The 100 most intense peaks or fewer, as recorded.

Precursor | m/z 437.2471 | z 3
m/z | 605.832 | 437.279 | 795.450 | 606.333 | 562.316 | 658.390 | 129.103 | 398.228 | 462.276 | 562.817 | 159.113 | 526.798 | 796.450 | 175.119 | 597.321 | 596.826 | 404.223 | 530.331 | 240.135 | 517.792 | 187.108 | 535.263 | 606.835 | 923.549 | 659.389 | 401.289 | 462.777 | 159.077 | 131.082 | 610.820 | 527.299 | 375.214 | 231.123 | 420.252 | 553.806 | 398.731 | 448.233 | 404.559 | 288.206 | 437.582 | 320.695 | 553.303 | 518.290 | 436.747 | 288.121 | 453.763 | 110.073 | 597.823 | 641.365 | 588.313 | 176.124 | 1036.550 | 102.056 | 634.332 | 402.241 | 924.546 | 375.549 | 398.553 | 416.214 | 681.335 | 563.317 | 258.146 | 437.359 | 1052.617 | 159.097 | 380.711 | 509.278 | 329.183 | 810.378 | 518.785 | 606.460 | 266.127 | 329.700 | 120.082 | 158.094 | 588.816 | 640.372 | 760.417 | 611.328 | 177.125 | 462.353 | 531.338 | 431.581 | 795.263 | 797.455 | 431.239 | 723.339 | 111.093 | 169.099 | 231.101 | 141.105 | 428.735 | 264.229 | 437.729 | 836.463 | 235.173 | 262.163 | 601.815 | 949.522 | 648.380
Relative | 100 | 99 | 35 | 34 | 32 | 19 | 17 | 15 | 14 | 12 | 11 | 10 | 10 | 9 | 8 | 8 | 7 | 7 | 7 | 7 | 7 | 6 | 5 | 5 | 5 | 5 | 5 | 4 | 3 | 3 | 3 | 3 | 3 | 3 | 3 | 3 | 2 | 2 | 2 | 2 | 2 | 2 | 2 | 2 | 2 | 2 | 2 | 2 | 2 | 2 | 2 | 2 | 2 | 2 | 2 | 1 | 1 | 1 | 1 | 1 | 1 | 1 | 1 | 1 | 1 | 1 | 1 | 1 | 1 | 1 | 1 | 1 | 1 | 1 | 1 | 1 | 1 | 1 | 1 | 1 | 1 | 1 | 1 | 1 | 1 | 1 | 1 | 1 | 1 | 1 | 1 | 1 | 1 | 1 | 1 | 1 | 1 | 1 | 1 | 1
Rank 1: VSAEKHQELLR 99%
Modifications: none
Monoisotopic mass: 1308.7150 Da
From protein: Phosphoserine phosphatase (MMP0542, Q6LZT1)
Position in protein: 167-177
Organism: Methanococcus maripaludis
Annotation: 102.056: imm. E, 110.073: imm. H, 131.082: int(SA-CO), 158.094: y1-NH3, 159.077: int(SA), 159.113: a2, 169.099: b2-H2O, 175.119: y1, 176.124: y1 isotope, 187.108: b2, 240.135: b3-H2O, 258.146: b3, 266.127: int(HQ), 288.121: int(SAE), 288.206: y2, 320.695: y5-H2O^2+, 329.183: int(AEK), 329.700: y5^2+, 375.214: y9^3+, 375.549: y9^3+ isotope, 398.228: y6^2+, 398.731: y6^2+ isotope, 401.289: y3, 404.223: y10^3+, 404.559: y10^3+ isotope, 416.214: int(SAEK), 431.239: precursor-H2O^3+, 453.763: y7-NH3^2+, 462.276: y7^2+, 462.777: y7^2+ isotope, 517.792: y8-H2O^2+, 518.290: y8-H2O^2+ isotope, 526.798: y8^2+, 527.299: y8^2+ isotope, 530.331: y4, 531.338: y4 isotope, 553.806: y9-NH3^2+, 562.316: y9^2+, 562.817: y9^2+ isotope, 563.317: y9^2+ 2nd isotope, 596.826: y10-H2O^2+, 597.321: y10-NH3^2+, 597.823: y10-NH3^2+ isotope, 605.832: y10^2+, 606.333: y10^2+ isotope, 606.835: y10^2+ 2nd isotope, 634.332: b6-H2O, 641.365: y5-NH3, 658.390: y5, 659.389: y5 isotope, 795.450: y6, 796.450: y6 isotope, 797.455: y6 2nd isotope, 923.549: y7, 924.546: y7 isotope

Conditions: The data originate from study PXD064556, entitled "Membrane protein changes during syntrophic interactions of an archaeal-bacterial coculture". The study's record names Nitratidesulfovibrio vulgaris str. Hildenborough and Methanococcus maripaludis S2. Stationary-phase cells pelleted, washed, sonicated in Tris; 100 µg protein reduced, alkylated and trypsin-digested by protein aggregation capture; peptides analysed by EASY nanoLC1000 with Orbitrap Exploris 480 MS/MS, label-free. Experimental condition: treatment: monoculture; material: whole cells; medium: CCMA medium, anaerobic, 37 °C; time: stationary phase. Enzymatic digestion was performed using trypsin. The instrument in this experiment was Orbitrap Exploris 480; ions were fragmented by HCD.